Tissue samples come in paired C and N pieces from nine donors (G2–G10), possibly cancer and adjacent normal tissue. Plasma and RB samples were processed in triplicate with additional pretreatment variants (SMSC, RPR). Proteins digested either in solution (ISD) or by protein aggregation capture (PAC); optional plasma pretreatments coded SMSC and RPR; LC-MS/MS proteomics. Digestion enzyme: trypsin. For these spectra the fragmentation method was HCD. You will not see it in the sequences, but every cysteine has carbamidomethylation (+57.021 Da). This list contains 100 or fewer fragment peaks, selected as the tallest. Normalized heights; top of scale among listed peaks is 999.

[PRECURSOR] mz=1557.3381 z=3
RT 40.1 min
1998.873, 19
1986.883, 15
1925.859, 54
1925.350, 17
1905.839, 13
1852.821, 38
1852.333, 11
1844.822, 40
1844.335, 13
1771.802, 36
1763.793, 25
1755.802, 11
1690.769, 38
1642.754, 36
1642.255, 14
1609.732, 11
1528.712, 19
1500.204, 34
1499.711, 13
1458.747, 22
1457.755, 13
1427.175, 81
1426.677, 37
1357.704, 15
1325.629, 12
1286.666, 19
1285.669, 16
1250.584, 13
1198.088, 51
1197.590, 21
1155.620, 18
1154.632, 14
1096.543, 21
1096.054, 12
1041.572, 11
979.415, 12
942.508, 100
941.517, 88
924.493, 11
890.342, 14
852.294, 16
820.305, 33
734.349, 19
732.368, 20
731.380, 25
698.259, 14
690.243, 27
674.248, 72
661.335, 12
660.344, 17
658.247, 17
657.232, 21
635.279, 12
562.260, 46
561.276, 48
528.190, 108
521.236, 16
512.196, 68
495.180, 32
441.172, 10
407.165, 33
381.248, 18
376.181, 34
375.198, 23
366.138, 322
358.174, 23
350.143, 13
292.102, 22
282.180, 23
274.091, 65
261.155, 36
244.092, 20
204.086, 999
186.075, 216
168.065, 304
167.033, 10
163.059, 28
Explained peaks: 261.155 = y3 +GGK, 375.198 = y4 +N, 561.276 = y5 +W, 660.344 = y6 +V, 731.380 = y7 +A, 941.517 = y9 +PI, 1154.632 = y11 +NV, 1285.669 = y12 +M, 1457.755 = y14 +TA, 1096.054 = y20++, 890.342 = b7, 358.174 = y4-NH3, 924.493 = y9-NH3, 168.065 = ox HexNAc-2H2O, 186.075 = ox HexNAc-H2O, 204.086 = ox HexNAc, 274.091 = ox NeuAc-H2O, 292.102 = ox NeuAc, 366.138 = ox HexHexNAc, 528.190 = ox Hex2HexNAc, 657.232 = ox HexHexNAcNeuAc, 1642.255 = Y1++, 1905.839 = Y4++, 1986.883 = Y5++, 244.092 = int(DQ), 282.180 = int(PIA), 381.248 = int(VPIA), 441.172 = int(YYN), 521.236 = int(PPYY), 635.279 = int(PPYYN), 734.349 = int(PPYYNV), 1286.666 = y12 isotope, 1458.747 = y14 isotope, 1642.754 = Y1++ isotope
Sequence: MHYDQSQPPYYNVTAMNVPIAVWNGGK with an N-glycan of about 1590 Da, composition not settled
Est. probability: 90%